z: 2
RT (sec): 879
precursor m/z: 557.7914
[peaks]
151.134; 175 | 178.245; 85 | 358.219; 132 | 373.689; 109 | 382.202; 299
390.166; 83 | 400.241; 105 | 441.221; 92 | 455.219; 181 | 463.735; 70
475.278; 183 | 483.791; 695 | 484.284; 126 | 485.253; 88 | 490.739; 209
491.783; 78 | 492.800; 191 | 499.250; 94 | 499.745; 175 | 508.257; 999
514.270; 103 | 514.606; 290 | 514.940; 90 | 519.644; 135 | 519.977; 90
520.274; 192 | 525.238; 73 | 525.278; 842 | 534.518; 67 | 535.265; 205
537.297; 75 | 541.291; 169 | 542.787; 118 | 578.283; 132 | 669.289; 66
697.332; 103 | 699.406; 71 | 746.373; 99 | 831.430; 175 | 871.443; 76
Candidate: SRRHPEYAV
Est. probability: 99%
Chemical formula: C48H75N17O14; Intensity explained: 26%; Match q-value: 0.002; Protein match: Albumin (ALB, P02769); Protein positions: 358-366; Species: Bos taurus; Measured neutral mass: 1113.568 Da; Residues the ladder does not order: P5-E6
Explained peaks: 578.283 (y5), 871.443 (y7), 514.270 (y8^2+), 400.241 (b3), 537.297 (b4), 382.202 (b6^2+), 463.735 (b7^2+), 499.250 (b8^2+), 697.332 (y6-H2O), 520.274 (b4-NH3), 746.373 (b6-NH3), 373.689 (b6-NH3^2+), 455.219 (b7-NH3^2+), 490.739 (b8-NH3^2+), 390.166 (int(PEY))

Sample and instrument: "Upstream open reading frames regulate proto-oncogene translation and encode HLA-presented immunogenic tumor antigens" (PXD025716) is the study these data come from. This sample is of Homo sapiens origin. Sample details: material: CD34-enriched hematopoietic progenitor cells from mobilized blood; clinical group: benign (no hematological malignancy); extract: HLA class I peptides (W6/32 immunoaffinity); method: nano-LC-MS/MS, Orbitrap Fusion Lumos, CID, positive. Sample preparation did not include digestion with a protease. Fragmentation method: CID.